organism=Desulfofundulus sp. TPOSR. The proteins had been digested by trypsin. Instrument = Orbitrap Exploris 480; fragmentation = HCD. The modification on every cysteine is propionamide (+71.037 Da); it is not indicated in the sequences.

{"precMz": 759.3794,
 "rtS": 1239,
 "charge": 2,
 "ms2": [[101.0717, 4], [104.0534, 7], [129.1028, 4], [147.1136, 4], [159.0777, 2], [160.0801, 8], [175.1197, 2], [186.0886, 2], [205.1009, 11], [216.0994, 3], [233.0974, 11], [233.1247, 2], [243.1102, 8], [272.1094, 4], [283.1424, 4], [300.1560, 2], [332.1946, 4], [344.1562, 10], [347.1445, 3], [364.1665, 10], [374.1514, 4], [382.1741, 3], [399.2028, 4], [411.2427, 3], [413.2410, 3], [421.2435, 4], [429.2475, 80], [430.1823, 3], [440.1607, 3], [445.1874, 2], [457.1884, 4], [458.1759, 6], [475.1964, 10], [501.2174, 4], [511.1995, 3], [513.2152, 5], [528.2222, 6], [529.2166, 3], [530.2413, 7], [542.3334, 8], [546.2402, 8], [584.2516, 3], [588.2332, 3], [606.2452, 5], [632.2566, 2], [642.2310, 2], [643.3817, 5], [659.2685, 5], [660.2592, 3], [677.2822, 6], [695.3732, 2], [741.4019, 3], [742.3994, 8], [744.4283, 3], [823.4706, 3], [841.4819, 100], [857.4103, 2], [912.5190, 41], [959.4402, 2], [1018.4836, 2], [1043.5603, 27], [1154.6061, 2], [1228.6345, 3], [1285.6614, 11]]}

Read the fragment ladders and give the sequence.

Converting the precursor at m/z 759.3794 (2+) to neutral mass gives 1516.744 Da.

Stepping through the y ions from the C-terminus, beginning from water plus a proton (19.018):
y1 147.1136: +128.0958 = K
y3 332.1946: +185.0810 = possibly A + N, or G + Q
y4 429.2475: +97.0529 = P
y5 542.3334: +113.0859 = L/I
y6 643.3817: +101.0483 = T
y7 744.4283: +101.0466 = T
y8 841.4819: +97.0536 = P
y9 912.5190: +71.0371 = A
y10 1043.5603: +131.0413 = M
y12 1228.6345: +185.0742 = possibly A + N, or G + Q
y13 1285.6614: +57.0269 = G
How far from the last y ion to MH+? 232.09 = possibly M + T

The b series is read from the N-terminus and starts from a proton (1.007):
b2 233.0974: +232.0901 = possibly M + T
b(n) 347.1445: +114.0471 = tentatively N, or G + G
b(n) 475.1964: +128.0519 = Q
b(n) 606.2452: +131.0488 = M
b(n) 677.2822: +71.0370 = A

Across the two ladders, b 347.1445 to the complement of y 1228.6345: 57.02 = G

These steps get as far as <gap 232.0901>GGQMAPTTLP<gap 185.0810>K, leaving the gaps open. Mass does not tell L from I, so L stands for either.

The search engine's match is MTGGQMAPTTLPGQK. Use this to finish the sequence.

232.0901: MT, 232.088 by calculation
185.0810: GQ, 185.080 by calculation
Total: 1516.738 Da calculated, 1516.744 Da from the precursor.

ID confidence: 99%
Peak identities: 841.4819 [y8], 429.2475 [y4], 912.5190 [y9], 1043.5603 [y10], 233.0974 [b2], 205.1009 [a2], 1285.6614 [y13], 475.1964 [b5], 344.1562 [int TGGQ], 243.1102 [int GGQ], 542.3334 [y5], 104.0534 [imm(M)], 458.1759 [b5-NH3], 677.2822 [b7], 659.2685 [b7-H2O], 643.3817 [y6], 606.2452 [b6], 332.1946 [y3], 272.1094 [b3-H2O], 147.1136 [y1], 421.2435 [y8^2+], 283.1424 [int PGQ], 457.1884 [b5-H2O], 374.1514 [int GGQM], 101.0717 [imm(Q)], 129.1028 [y1-H2O], 1228.6345 [y12], 660.2592 [b7-NH3], 413.2410 [int PTTL], 823.4706 [y8-H2O], 216.0994 [int TGG], 744.4283 [y7], 347.1445 [b4], 588.2332 [b6-H2O], 1154.6061 [y11-NH3], 159.0777 [int TG], 186.0886 [int GQ], 300.1560 [int PTT]